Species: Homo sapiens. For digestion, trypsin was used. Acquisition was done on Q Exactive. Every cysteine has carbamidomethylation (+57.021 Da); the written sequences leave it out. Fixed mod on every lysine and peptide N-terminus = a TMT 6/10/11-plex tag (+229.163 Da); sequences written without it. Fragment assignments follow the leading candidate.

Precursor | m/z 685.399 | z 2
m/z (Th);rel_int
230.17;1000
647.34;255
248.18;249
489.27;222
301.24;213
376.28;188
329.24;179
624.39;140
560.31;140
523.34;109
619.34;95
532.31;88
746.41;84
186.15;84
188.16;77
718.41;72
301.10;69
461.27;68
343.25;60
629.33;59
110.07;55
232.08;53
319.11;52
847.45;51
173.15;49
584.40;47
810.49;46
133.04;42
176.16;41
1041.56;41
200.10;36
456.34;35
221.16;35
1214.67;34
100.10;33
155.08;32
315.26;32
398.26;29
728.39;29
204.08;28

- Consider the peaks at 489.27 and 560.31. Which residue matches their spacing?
  Delta = 71.04; match: alanine (A) (residue mass 71.04).

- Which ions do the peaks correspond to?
  - y_1+, 376.28
- y_2+, 523.34
- y_3+, 624.39
- y_5+, 810.49
- y_7+, 1041.56
- b_1+, 329.24
- b_2+, 489.27
- b_3+, 560.31
- b_4+, 647.34
- b_5+, 746.41
- b_6+, 847.45
- b_4-H2O+, 629.33
- b_5-H2O+, 728.39
- a_1+, 301.24
- a_2+, 461.27
- a_3+, 532.31
- a_4+, 619.34
- a_5+, 718.41
- int. CA-CO, 204.08
- int. CA, 232.08
- int. CAS-H2O, 301.10
- int. CAS, 319.11
- immonium C(cam), 133.04
- whole tag, 230.17

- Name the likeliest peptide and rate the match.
  VCASVTFK (very high)